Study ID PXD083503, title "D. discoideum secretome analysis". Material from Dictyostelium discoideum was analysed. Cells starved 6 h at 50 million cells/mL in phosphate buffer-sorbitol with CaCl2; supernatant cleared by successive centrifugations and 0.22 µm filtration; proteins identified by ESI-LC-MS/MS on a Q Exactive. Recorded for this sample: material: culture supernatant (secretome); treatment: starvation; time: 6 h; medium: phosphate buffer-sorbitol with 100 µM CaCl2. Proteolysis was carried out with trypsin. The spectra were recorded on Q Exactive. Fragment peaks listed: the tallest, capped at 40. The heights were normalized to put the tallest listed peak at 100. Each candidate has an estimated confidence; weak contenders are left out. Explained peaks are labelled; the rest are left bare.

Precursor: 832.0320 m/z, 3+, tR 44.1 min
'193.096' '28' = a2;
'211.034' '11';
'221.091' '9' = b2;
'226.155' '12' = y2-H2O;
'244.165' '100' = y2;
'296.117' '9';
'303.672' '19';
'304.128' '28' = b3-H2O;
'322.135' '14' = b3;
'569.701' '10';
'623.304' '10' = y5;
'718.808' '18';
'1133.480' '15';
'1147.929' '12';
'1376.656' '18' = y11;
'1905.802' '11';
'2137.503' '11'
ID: GYTAFFSDNDPNEHYIYTDPK
Probability correct: 90%
PTMs: none
Calculated mass: 2493.0761 Da
Explained intensity: 65%
Source protein: Peptidase C45 hydrolase domain-containing protein (DDB_G0286197, Q54M57)
Location: 353-373
Organism: Dictyostelium discoideum
Observed mass: 2493.074 Da